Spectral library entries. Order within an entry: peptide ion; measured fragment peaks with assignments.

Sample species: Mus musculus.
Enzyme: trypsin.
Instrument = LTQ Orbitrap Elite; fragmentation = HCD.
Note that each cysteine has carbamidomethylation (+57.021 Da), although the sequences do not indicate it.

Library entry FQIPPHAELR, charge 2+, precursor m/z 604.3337
120.0809 Th / 28 (F immonium)
129.1024 Th / 35
136.0757 Th / 6
147.1125 Th / 4
165.1024 Th / 20
173.1284 Th / 8
175.1193 Th / 27 (y1)
178.2736 Th / 4
178.2929 Th / 9
183.1492 Th / 4
185.1653 Th / 14
201.1235 Th / 10
223.1558 Th / 8
235.1197 Th / 4 (internal PH)
240.1355 Th / 6
251.1506 Th / 7
259.1084 Th / 14 (b2-NH3)
270.1483 Th / 4
270.1824 Th / 13
276.1350 Th / 79 (b2)
276.1668 Th / 9
288.2039 Th / 16 (y2)
313.1752 Th / 12 (y5(2+))
341.2190 Th / 5
354.1386 Th / 4
361.7023 Th / 15 (y6(2+))
410.2273 Th / 59 (y7(2+))
419.7208 Th / 4
425.2505 Th / 6
425.7552 Th / 7
444.2573 Th / 20
469.2542 Th / 7
488.2856 Th / 6 (y4)
504.2513 Th / 6
518.2509 Th / 5
554.3052 Th / 6
581.3157 Th / 14
587.3166 Th / 4
595.3225 Th / 4 (precursor-H2O(2+))
621.3392 Th / 7
625.3369 Th / 8 (y5)
628.8594 Th / 7
661.4047 Th / 29
682.3512 Th / 4
722.3973 Th / 21 (y6)
728.9191 Th / 16
733.3651 Th / 9
735.4318 Th / 4
762.3947 Th / 15
764.4057 Th / 7
767.3982 Th / 13
768.3922 Th / 5
769.4119 Th / 4
801.4363 Th / 4 (y7-H2O)
802.4218 Th / 5 (y7-NH3)
819.4492 Th / 100 (y7)
838.4326 Th / 17
849.4708 Th / 7
880.4221 Th / 5
895.4540 Th / 5
932.5322 Th / 21 (y8)
937.5024 Th / 7
956.5267 Th / 5
994.4468 Th / 7
Conf.: 99%

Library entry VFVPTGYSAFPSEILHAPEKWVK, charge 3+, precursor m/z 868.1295
120.0806 Th / 20 (F immonium)
129.1021 Th / 14 (y1-H2O)
147.1128 Th / 10 (y1)
159.0908 Th / 6 (W immonium)
171.1127 Th / 12 (internal PT-CO)
178.2762 Th / 23
178.2965 Th / 22
197.1287 Th / 6 (internal VP)
199.1071 Th / 13 (internal PT)
215.1031 Th / 9
219.1490 Th / 68 (a2)
238.1185 Th / 6 (internal PTG-H2O)
246.1818 Th / 6 (y2)
247.1439 Th / 100 (b2)
256.1289 Th / 9 (internal PTG)
301.1912 Th / 6
341.1465 Th / 4
344.1457 Th / 11
345.1536 Th / 4
346.2135 Th / 11 (b3)
361.1486 Th / 6
391.1978 Th / 14
419.1919 Th / 10 (internal PTGY)
432.2612 Th / 8 (y3)
459.4244 Th / 5
498.2406 Th / 4
506.2242 Th / 7 (internal PTGYS)
559.2505 Th / 8
560.3550 Th / 5 (y4)
577.2587 Th / 8 (internal PTGYSA)
677.3578 Th / 4 (internal PSEILH)
696.3338 Th / 9
706.3176 Th / 7
724.3288 Th / 14
748.3965 Th / 5
753.0598 Th / 21 (y20(3+))
767.4235 Th / 19 (y13(2+))
767.9250 Th / 22 (y13(2+) iso1)
786.4461 Th / 31 (y6)
840.9517 Th / 13 (y14(2+))
857.4849 Th / 18 (y7)
858.4736 Th / 5
876.4807 Th / 9 (y15(2+))
876.9781 Th / 11 (y15(2+) iso1)
896.4691 Th / 5
919.9950 Th / 14 (y16(2+))
994.5457 Th / 20 (y8)
1002.0351 Th / 6
1009.8807 Th / 7
1030.0361 Th / 22 (y18(2+))
1056.5288 Th / 7
1080.5525 Th / 13 (y19(2+))
1107.6201 Th / 10 (y9)
1129.0846 Th / 37 (y20(2+))
1129.5835 Th / 57 (y20(2+) iso1)
1150.5538 Th / 5
1230.1448 Th / 5
1230.6614 Th / 7
1270.6384 Th / 5
1387.7250 Th / 6
1472.7333 Th / 7
1533.8375 Th / 25 (y13)
1534.8372 Th / 32 (y13 iso1)
1681.9115 Th / 6
Conf.: 99%

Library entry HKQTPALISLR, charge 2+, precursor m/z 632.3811
120.0807 Th / 6
122.5280 Th / 1
124.2172 Th / 1
129.0920 Th / 3
129.1021 Th / 52
130.0864 Th / 3
133.0429 Th / 2
136.0754 Th / 4
138.0657 Th / 2
147.1126 Th / 3
155.0799 Th / 2
155.0928 Th / 5
158.0920 Th / 2 (y1-NH3)
169.0975 Th / 4 (internal PA)
173.0922 Th / 2
175.1188 Th / 18 (y1)
178.2846 Th / 17
185.1287 Th / 3 (internal AL)
198.5411 Th / 2
205.0964 Th / 2
207.1141 Th / 2
222.1244 Th / 2
231.1233 Th / 5
233.1658 Th / 4
239.1491 Th / 3
240.1344 Th / 4
244.1648 Th / 4
246.1263 Th / 9
248.1504 Th / 21 (b2-H2O)
257.1616 Th / 2 (internal KQ)
261.1580 Th / 4
266.1611 Th / 40 (b2)
282.1798 Th / 3 (internal PAL)
288.2029 Th / 6 (y2)
358.2080 Th / 5 (y3-NH3)
375.2364 Th / 4 (y3)
376.2094 Th / 15 (b3-H2O)
385.2489 Th / 3 (y7(2+))
386.2021 Th / 4
394.2218 Th / 4 (b3)
477.2565 Th / 5 (b4-H2O)
482.7625 Th / 3
488.3161 Th / 3 (y4)
495.2662 Th / 6 (b4)
547.9108 Th / 2
555.3453 Th / 3
563.8482 Th / 10 (y10(2+))
622.8289 Th / 3
623.3726 Th / 13 (precursor-H2O(2+))
747.3457 Th / 8
752.4698 Th / 3 (y7-NH3)
769.4920 Th / 50 (y7)
826.5106 Th / 7
870.5383 Th / 38 (y8)
934.4759 Th / 3
954.5801 Th / 3
980.5845 Th / 8 (y9-H2O)
981.5753 Th / 17 (y9-NH3)
990.4626 Th / 4
998.5968 Th / 100 (y9)
998.8382 Th / 4
1008.5518 Th / 3
1126.6893 Th / 20 (y10)
Conf.: 99%

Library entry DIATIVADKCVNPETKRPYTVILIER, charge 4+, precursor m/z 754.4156
129.1022 Th / 20
136.0758 Th / 5 (Y immonium)
173.0919 Th / 6 (internal AT)
175.1189 Th / 14 (y1)
178.2789 Th / 12
178.2977 Th / 5
185.1653 Th / 8
187.1440 Th / 11 (internal TI-CO)
201.1232 Th / 100 (a2)
215.1390 Th / 9 (internal TI)
226.1184 Th / 4
229.1184 Th / 42 (b2)
244.1291 Th / 4 (internal DK)
251.1499 Th / 9
268.1659 Th / 13
300.1562 Th / 17 (b3)
383.1939 Th / 19 (b4-H2O)
401.2028 Th / 9 (b4)
496.2788 Th / 7 (b5-H2O)
530.3315 Th / 5 (y4)
572.3322 Th / 8 (y14(3+))
574.2788 Th / 4
584.5388 Th / 5
584.7806 Th / 10
585.0325 Th / 8
685.3340 Th / 4
693.3839 Th / 5
698.8604 Th / 5
727.3498 Th / 5
739.4106 Th / 7 (y18(3+))
739.7494 Th / 13 (y18(3+) iso1)
744.9498 Th / 8 (y12(2+))
745.4437 Th / 9
777.7532 Th / 7 (y19(3+))
778.0930 Th / 15 (y19(3+) iso1)
801.4371 Th / 25 (y20(3+))
809.9749 Th / 6
828.7827 Th / 5
834.4572 Th / 39 (y21(3+))
849.4818 Th / 4 (y14-NH3(2+))
857.9984 Th / 45 (y14(2+))
859.4879 Th / 6
872.1533 Th / 16 (y22(3+))
900.1583 Th / 4
901.4935 Th / 5
905.8378 Th / 17 (y23(3+))
906.1693 Th / 32 (y23(3+) iso1)
915.0156 Th / 24 (y15(2+))
923.5074 Th / 6
923.8487 Th / 12
929.5118 Th / 34 (y24(3+))
964.5533 Th / 14 (y16(2+))
1036.0591 Th / 4 (y17-NH3(2+))
1036.5332 Th / 4
1044.5684 Th / 27 (y17(2+))
1103.6451 Th / 7 (y9)
1108.6133 Th / 9 (y18(2+))
1166.1351 Th / 9 (y19(2+))
1166.6312 Th / 15 (y19(2+) iso1)
1193.1404 Th / 5 (y20-NH3(2+))
1201.6508 Th / 13 (y20(2+))
1251.1890 Th / 5 (y21(2+))
1251.6804 Th / 10 (y21(2+) iso1)
1259.6616 Th / 8
Conf.: 99%